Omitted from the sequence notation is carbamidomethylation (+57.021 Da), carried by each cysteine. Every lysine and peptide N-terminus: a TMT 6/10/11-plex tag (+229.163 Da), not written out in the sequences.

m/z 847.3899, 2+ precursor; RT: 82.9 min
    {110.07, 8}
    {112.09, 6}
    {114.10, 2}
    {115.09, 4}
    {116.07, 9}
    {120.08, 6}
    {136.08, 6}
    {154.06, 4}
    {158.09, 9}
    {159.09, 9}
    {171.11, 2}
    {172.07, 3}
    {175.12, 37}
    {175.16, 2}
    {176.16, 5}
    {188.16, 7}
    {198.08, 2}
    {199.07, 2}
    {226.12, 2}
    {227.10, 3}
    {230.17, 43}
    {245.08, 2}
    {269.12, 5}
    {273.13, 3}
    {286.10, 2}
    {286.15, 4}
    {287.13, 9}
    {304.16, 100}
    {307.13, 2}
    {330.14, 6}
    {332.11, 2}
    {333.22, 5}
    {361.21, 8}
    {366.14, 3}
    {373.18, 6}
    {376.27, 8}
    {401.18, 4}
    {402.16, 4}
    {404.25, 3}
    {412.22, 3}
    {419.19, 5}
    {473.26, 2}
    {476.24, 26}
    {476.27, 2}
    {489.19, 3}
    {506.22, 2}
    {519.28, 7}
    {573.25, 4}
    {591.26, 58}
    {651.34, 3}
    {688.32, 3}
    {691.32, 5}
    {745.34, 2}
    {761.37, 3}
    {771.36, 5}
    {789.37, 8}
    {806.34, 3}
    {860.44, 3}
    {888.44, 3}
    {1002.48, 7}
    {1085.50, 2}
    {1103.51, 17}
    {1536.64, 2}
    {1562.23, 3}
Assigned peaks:
175.12 y1 +R
304.16 y2 +E
419.19 y3 +N[Deamidated]
506.22 y4 +S
806.34 y6 +NW
1103.51 y9 +PTV
361.21 b1 +M
476.24 b2 +D
591.26 b3 +D
688.32 b4 +P
789.37 b5 +T
888.44 b6 +V
1002.48 b7 +N
158.09 y1-17
286.15 y2-18
287.13 y2-17
401.18 y3-18
402.16 y3-17
489.19 y4-17
1085.50 y9-18
573.25 b3-18
771.36 b5-18
333.22 a1
761.37 a5
860.44 a6
245.08 N[Deamidated]E internal
332.11 SN[Deamidated]E internal
412.22 PTVN internal
112.09 imm(R-17)
159.09 imm(W)
230.17 whole tag
Best match: MDDPTVNWSN[Deamidated]ER
Est. probability: 99%
Chemical formula: C68[13C]4H109N18[15N]O26S; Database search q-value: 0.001; Source protein: Eukaryotic peptide chain release factor GTP-binding subunit ERF3A (GSPT1, P15170); Location: 222-233; Organism: Homo sapiens; Precursor neutral mass: 1692.765 Da; Residues whose order the peaks leave open: none

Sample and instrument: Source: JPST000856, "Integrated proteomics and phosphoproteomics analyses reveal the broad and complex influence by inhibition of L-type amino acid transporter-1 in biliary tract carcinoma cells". Sample origin: Homo sapiens. The sample: strain: KKU-100; material: biliary tract cancer cells; extract: whole proteome. Proteins were cut into peptides with trypsin. Tandem mass spectra were obtained on Q Exactive.